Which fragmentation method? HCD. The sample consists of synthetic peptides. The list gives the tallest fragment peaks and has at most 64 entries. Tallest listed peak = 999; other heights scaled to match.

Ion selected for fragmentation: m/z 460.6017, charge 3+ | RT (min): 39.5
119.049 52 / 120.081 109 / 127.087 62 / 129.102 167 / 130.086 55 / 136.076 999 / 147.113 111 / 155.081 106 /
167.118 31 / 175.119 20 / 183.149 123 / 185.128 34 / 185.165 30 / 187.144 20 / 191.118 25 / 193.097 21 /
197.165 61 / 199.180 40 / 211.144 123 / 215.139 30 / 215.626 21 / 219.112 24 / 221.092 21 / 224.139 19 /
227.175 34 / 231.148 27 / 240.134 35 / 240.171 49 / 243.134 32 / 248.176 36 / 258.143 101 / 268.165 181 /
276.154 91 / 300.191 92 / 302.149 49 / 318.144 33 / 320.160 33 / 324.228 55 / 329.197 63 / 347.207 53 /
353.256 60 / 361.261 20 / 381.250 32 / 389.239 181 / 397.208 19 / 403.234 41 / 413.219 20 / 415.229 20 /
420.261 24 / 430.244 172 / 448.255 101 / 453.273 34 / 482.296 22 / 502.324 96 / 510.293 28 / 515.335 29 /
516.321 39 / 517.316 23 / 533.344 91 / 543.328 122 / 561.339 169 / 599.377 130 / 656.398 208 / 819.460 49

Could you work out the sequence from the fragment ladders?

Precursor m/z 460.6017 at 3+ works out to 1378.783 Da neutral mass.

In the y series, reading runs from the C-terminus and begins at water plus a proton (19.018):
y1 147.113: +128.095 = K
y2 276.154: +129.041 = E
y3 389.239: +113.085 = L/I
y4 502.324: +113.085 = L/I
y5 599.377: +97.053 = P
y6 656.398: +57.021 = G
y7 819.460: +163.062 = Y
From the last y ion to the whole peptide (MH+): 560.33 = a gap, not read here

b series (read from the N-terminus; start 1.007, a proton):
b ion 347.207: +346.200 = a gap, not read here
b ion 448.255: +101.048 = T
b ion 561.339: +113.084 = L/I

From these steps alone: {346.200}TLYGPLLEK. Each L may be isoleucine.

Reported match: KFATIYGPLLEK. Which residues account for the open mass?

KFA accounts for the 346.200 gap (calc. 346.200).
Whole peptide: calculated 1378.786 Da, measured 1378.783.

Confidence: confident
Ion assignments:
- imm. F, 120.081
- int GP-CO, 127.087
- y1-H2O, 129.102
- y1-NH3, 130.086
- imm. Y, 136.076
- y1, 147.113
- int GP, 155.081
- int PL-CO, 183.149
- int TI-CO, 187.144
- int FA-CO, 191.118
- int YG-CO, 193.097
- int LL-CO, 199.180
- int PL, 211.144
- int TI, 215.139
- b4-H2O++, 215.626
- int FA, 219.112
- int YG, 221.092
- int LL, 227.175
- int LE, 243.134
- a2, 248.176
- y2-H2O, 258.143
- int GPL, 268.165
- y2, 276.154
- y5++, 300.191
- int FAT-H2O, 302.149
- int YGP, 318.144
- int FAT, 320.160
- int PLL, 324.228
- b3-H2O, 329.197
- b3, 347.207
- int GPLL, 381.250
- y3, 389.239
- a4, 420.261
- b4-H2O, 430.244
- b4, 448.255
- int PLLE, 453.273
- y4, 502.324
- a5, 533.344
- b5-H2O, 543.328
- b5, 561.339
- y5, 599.377
- y6, 656.398
- y7, 819.460